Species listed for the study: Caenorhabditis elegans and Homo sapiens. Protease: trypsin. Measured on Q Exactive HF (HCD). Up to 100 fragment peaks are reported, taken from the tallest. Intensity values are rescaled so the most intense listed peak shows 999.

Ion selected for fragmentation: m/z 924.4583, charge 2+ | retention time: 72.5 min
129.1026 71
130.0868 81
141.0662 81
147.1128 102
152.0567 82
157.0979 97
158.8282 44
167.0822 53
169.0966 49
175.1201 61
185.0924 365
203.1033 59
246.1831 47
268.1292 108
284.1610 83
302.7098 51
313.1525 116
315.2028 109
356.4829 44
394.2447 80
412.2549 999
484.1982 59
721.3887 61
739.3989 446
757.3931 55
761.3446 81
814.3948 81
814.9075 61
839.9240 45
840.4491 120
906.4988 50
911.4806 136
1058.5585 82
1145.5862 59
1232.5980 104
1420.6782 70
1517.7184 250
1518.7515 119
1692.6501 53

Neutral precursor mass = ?
From (m/z − 1.00728) × 2 we get 1846.902 Da.

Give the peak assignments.
y1-H2O = 129.1026 | y1-NH3 = 130.0868 | y1 = 147.1128 | int(PA) = 169.0966 | b2-H2O = 185.0924 | b2 = 203.1033 | b3-H2O = 313.1525 | y3 = 315.2028 | y4-H2O = 394.2447 | y4 = 412.2549 | y7-H2O = 721.3887 | y7 = 739.3989 | y16-H2O++ = 814.3948 | y16-NH3++ = 814.9075 | y8 = 840.4491 | y9 = 911.4806 | y10 = 1058.5585 | y11 = 1145.5862 | y12 = 1232.5980 | y14 = 1420.6782 | y15 = 1517.7184

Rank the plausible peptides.
TTQPSTSSFATPTEPPAK
Estimated confidence: confident

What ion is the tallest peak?
m/z 412.2549, ion y4, the last 4 residues (PPAK), charge 1+.